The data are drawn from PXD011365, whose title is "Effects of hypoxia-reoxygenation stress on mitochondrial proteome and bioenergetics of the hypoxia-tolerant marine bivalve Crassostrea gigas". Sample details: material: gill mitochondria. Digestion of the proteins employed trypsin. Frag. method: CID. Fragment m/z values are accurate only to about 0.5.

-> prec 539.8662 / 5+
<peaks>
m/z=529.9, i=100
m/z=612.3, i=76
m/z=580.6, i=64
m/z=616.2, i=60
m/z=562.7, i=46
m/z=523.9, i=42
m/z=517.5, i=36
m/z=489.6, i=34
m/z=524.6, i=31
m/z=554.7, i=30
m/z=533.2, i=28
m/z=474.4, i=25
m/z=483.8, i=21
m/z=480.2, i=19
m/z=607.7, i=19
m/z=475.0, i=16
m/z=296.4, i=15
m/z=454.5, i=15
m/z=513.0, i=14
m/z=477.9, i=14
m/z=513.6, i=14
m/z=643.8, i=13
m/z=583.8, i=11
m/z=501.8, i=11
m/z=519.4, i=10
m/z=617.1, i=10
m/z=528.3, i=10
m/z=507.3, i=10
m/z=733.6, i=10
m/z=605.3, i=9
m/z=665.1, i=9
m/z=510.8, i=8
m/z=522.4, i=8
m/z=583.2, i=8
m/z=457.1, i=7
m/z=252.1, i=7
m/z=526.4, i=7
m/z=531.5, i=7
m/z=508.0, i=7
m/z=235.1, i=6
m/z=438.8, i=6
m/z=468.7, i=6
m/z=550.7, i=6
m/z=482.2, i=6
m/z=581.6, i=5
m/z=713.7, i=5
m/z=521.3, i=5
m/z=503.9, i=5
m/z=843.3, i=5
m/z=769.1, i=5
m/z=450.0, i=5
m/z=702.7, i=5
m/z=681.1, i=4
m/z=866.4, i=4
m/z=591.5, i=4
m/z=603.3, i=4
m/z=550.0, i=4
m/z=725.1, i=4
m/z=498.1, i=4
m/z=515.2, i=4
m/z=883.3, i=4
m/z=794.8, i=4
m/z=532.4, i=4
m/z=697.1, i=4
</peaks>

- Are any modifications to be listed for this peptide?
  The answer is no.

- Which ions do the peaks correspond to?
  591.5 [y4], 296.4 [y4^2+], 474.4 [y8^2+], 523.9 [y9^2+ +V], 580.6 [y10^2+ +L], 616.2 [y11^2+ +A], 529.9 [y14^3+ +YGH], 562.7 [y15^3+ +P], 605.3 [y16^3+ +K], 252.1 [b2 +NH], 482.2 [b4 +DD], 883.3 [b8], 554.7 [b10^2+ +KP], 665.1 [b12^2+ +YG], 733.6 [b13^2+ +H], 489.6 [b13^3+], 513.0 [b14^3+ +A], 583.8 [b16^3+ +LV], 235.1 [b2-NH3]

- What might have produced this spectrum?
  NHDDGTQDKPYGHALVAGIDRYPR
Chance of being right: 0.99

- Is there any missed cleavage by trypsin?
  It contains 1, located after R21.

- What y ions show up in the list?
  y4, y8, y9, y10, y11, y14, y15 and y16.

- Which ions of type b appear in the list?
  b2, b4, b8, b10, b12, b13, b14 and b16.

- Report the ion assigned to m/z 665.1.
  The peak at m/z 665.1 is b12^2+: the first 12 residues (NHDDGTQDKPYG), charge 2+.